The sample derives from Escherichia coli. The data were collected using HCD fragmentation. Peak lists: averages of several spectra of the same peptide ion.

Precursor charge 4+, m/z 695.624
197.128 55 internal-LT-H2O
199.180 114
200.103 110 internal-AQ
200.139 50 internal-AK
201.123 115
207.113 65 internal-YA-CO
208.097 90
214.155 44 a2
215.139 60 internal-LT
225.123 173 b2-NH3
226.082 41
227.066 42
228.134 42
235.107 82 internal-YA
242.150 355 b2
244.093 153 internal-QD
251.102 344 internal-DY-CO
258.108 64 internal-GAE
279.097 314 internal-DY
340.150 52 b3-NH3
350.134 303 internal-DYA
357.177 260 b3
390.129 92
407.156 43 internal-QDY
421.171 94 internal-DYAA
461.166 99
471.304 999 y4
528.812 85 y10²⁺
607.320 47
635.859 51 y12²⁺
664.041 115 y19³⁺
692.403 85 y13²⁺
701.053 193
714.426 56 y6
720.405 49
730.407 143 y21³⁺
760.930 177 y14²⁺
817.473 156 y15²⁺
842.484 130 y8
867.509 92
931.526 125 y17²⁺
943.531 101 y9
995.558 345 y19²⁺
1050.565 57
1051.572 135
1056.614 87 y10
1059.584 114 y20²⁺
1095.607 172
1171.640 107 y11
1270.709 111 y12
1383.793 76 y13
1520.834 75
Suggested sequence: LQDYAAQGAEVLHLVDLTGAKDPAKR
Match probability: 99%
Monoisotopic mass: 2778.4664 Da; Share of listed intensity explained: 80%; Bond coverage: 16 of 25; From protein: 1-(5-phosphoribosyl)-5-[(5-phosphoribosylamino)methylideneamino] imidazole-4-carboxamide isomerase (hisA, P10371); Position in protein: 35-60; Protein's organism: Escherichia coli; Order not shown by the fragments: L1-Q2, Y4-A5, G8-A9, E10-V11, G19-A20, K21-D22, P23-R26